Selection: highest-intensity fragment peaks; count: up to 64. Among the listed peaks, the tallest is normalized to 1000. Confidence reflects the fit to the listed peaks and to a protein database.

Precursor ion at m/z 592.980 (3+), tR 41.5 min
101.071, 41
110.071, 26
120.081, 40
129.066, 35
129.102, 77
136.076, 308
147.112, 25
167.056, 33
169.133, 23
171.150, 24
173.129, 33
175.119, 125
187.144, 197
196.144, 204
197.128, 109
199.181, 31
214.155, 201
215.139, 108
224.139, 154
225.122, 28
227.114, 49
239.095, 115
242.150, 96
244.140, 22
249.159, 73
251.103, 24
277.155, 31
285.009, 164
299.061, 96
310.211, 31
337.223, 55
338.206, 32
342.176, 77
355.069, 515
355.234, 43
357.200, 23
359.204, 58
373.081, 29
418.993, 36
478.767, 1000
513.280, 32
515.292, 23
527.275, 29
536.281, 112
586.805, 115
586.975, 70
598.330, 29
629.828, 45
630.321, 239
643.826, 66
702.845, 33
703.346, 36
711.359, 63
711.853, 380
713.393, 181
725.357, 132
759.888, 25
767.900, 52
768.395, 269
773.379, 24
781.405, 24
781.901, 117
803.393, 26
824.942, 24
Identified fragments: 175.119 y1 +R, 359.204 y3 +PS, 515.292 y5 +GV, 713.393 y7 +PT, 357.200 y7 2+, 478.767 y9 2+ +SR, 536.281 y10 2+ +N(deam), 586.805 y11 2+ +T, 630.321 y12 2+ +S, 711.853 y13 2+ +Y, 768.395 y14 2+ +I, 824.942 y15 2+ +L, 242.150 b2 +QL, 355.234 b3 +I, 244.140 y2-H2O, 342.176 y3-NH3, 598.330 y6-H2O, 527.275 y10-H2O 2+, 702.845 y13-H2O 2+, 759.888 y14-NH3 2+, 224.139 b2-H2O, 225.122 b2-NH3, 337.223 b3-H2O, 338.206 b3-NH3, 803.393 b7-H2O, 101.071 a1, 214.155 a2, 586.975 prec-H2O 3+, 169.133 internal VP-CO, 197.128 internal VP, 249.159 internal IY-CO, 251.103 internal YS, 277.155 internal IY, 136.076 imm. Y, 703.346 y13-H2O 2+ isotope
Hits:
  QLIYSTN(deam)SRPTGVPSR, confident
PTMs: deamidation on N7; Chemical formula: C76H125N23O26; Calculated mass: 1775.9166 Da; Explained intensity: 63%; Neutral mass: 1775.918 Da

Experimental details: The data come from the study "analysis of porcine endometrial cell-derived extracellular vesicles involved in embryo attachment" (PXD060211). Source organism: Sus scrofa domesticus. The study asks how hormone treatment of primary porcine endometrial cells changes the protein cargo of their secreted extracellular vesicles and their effect on embryo attachment. Vesicles from untreated cells and from cells treated with diestrus-like estradiol plus progesterone were compared by proteomics, with three biological replicates per group. Recorded for this sample: strain: primary endometrial cells; material: extracellular vesicles from cell culture medium; medium: DMEM without fetal bovine serum. Protein cleavage by trypsin. The data come from Q Exactive.